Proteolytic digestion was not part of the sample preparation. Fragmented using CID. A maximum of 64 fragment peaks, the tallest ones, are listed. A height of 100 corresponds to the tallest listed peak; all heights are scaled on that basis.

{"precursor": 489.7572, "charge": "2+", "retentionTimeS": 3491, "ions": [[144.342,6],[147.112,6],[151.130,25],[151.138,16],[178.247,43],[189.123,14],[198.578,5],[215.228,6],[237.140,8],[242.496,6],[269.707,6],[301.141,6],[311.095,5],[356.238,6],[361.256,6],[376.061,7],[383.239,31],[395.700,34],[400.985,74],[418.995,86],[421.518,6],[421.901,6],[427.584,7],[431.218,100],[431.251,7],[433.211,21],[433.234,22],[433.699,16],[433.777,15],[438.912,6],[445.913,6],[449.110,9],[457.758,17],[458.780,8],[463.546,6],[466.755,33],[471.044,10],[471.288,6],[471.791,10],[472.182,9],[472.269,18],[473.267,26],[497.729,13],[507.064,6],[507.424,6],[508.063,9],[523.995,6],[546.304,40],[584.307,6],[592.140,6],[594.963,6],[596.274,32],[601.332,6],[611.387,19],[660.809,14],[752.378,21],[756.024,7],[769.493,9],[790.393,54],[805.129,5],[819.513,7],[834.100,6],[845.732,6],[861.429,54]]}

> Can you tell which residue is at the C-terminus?
It is valine (V).

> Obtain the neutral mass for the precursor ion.
Result 977.500 Da; calc: (m/z − 1.00728) × 2.

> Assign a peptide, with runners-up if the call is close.
[+42.0106]-ALRYPM[+15.9949]AV
How sure: very high, 99%

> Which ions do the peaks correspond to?
431.218: b7^2, 861.429: b7, 790.393: b6, 546.304: b4, 395.700: b6^2, 596.274: y5, 383.239: b3, 433.234: y7^2, 752.378: y6, 433.211: y4, 457.758: parent-CH4SO^2, 189.123: y2

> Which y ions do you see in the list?
y2, y4, y5, y6 and y7.

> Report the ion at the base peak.
m/z: 431.218 | Ion: b7^2 | Description: the first 7 residues (ALRYPMA), charge 2+

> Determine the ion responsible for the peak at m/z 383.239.
The m/z 383.239 peak is b3, meaning the first 3 residues (ALR), charge 1+.